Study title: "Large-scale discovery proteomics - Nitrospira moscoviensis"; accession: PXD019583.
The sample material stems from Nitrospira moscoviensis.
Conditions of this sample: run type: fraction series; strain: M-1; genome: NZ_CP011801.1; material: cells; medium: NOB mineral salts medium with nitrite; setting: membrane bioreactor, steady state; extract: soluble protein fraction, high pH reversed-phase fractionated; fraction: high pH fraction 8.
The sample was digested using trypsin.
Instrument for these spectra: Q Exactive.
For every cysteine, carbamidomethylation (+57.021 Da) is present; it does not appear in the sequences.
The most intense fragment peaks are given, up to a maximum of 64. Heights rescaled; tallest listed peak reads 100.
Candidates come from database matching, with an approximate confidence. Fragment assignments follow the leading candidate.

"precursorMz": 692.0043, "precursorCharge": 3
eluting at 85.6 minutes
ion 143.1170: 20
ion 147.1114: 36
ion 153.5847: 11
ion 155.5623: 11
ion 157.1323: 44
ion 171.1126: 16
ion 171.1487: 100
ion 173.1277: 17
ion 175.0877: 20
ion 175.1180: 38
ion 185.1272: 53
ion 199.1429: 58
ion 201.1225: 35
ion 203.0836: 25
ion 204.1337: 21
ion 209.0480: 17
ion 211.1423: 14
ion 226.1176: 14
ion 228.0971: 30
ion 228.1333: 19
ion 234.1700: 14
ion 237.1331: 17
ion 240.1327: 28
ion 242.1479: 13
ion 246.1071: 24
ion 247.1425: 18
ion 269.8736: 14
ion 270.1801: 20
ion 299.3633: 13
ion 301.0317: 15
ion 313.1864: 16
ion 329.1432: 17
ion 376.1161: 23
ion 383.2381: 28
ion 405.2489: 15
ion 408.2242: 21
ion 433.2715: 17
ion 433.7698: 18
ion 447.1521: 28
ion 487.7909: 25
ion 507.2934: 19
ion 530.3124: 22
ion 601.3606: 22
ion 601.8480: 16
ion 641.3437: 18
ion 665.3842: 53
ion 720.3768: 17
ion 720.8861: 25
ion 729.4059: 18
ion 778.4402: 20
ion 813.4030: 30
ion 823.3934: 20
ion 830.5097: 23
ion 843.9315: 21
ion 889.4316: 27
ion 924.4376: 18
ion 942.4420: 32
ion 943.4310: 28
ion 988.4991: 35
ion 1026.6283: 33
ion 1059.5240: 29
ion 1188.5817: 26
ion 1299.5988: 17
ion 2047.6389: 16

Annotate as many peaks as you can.
y1 (147.1114), y3 (383.2381), y4 (530.3124), y6 (729.4059), y7 (889.4316), y8 (988.4991), y9 (1059.5240), y10 (1188.5817), b2 (199.1429), b3 (270.1801), y5-17 (641.3437), y11-17 (1299.5988), a2 (171.1487), int(QEA) (329.1432), int(MED) (376.1161), int(AMED) (447.1521)

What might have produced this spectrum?
1. VVAMEDIQEAVCAQFHVK | confident, 99%
Probable second peptide in the scan: SGTLPVPLIVGFGK/2 at m/z 692.91, with y2 (204.1337), b3 (246.1071), y4 (408.2242), y5 (507.2934), y8 (830.5097), y10 (1026.6283)